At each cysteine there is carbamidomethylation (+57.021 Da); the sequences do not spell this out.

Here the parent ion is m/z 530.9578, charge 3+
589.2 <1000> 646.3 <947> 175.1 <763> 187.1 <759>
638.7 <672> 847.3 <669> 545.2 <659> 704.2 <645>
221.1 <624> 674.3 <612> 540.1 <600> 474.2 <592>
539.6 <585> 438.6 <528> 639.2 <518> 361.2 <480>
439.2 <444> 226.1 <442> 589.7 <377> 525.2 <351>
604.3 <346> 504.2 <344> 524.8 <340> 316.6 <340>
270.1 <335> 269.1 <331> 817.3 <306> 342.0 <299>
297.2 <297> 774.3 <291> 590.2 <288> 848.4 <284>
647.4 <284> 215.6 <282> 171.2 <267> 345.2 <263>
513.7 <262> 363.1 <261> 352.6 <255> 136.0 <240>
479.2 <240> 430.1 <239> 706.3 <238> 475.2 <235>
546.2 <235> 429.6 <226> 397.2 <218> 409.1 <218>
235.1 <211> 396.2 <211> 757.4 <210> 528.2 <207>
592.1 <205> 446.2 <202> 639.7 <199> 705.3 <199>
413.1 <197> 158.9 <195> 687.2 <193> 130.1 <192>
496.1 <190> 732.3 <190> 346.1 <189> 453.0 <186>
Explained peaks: 589.2 b5, 646.3 y6, 175.1 y1, 545.2 y5, 704.2 b6, 474.2 y4, 361.2 y3, 226.1 b2, 525.2 p-H2O³⁺, 817.3 b7, 774.3 y7, 647.4 y6 M+1, 345.2 b3-H2O, 363.1 b3, 352.6 b6²⁺, 475.2 y4 M+1, 546.2 y5 M+1, 409.1 b7²⁺, 757.4 y7-NH3, 705.3 b6 M+1, 687.2 b6-NH3, 732.3 y13²⁺
Best candidate: KPHPEDIQTAISVR (confidence 0.99)
Elemental formula: C69H115N21O22
Monoisotopic mass: 1589.8526 Da
Cleavages seen: 11 of 13
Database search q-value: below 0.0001
Source protein: Helicase-like (Tery_4276, Q10WV1)
Precursor neutral mass: 1589.852 Da

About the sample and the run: Source species: Trichodesmium erythraeum IMS101. The digestion used trypsin. Spectra were acquired on Orbitrap Fusion. Expect fragment mass errors of up to 0.5 m/z.